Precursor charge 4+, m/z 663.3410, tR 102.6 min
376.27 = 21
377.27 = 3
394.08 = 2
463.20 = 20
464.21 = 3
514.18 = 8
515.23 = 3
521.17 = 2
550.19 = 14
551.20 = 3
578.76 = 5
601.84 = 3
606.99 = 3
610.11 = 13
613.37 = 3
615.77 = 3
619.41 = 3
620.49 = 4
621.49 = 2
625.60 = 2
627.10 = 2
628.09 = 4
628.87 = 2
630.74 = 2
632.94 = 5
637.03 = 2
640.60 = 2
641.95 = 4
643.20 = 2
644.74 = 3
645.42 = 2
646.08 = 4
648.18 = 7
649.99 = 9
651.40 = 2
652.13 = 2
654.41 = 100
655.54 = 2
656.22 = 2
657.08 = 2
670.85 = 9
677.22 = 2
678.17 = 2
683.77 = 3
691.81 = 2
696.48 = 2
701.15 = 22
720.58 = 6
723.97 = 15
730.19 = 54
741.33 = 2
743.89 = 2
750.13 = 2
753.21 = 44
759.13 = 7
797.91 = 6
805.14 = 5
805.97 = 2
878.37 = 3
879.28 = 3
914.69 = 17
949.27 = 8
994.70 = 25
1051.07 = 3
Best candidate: (+229.16)-YGVESIYQAMTHFAC(+57.02)LSSK(+229.16) 99%
Modified residues: a TMT 6/10/11-plex tag on the N-terminus, carbamidomethylation on C15 and a TMT 6/10/11-plex tag on K19
Precursor mass error: +0.5 ppm
Share of listed intensity explained: 30%
Bond coverage: 8 of 18
From protein: Protein unc-13 homolog A (Unc13a, Q4KUS2)
Order not shown by the fragments: G2-E4, S5-I6, Y7-A14
Annotation:
753.21,y18+++
994.70,b15++
376.27,y1+
463.20,y2+
914.69,b14++
550.19,y3+
464.21,y2+ 13C
1051.07,b16++
377.27,y1+ 13C
551.20,y3+ 13C
878.37,b6+
678.17,b4+
645.42,y4-H2O+

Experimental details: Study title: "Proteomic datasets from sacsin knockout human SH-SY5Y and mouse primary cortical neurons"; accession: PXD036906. The sample material stems from Mus musculus. Enzymatic digestion was performed using trypsin. The fragmentation method was CID. MS2 resolution: low (0.5 m/z tolerance).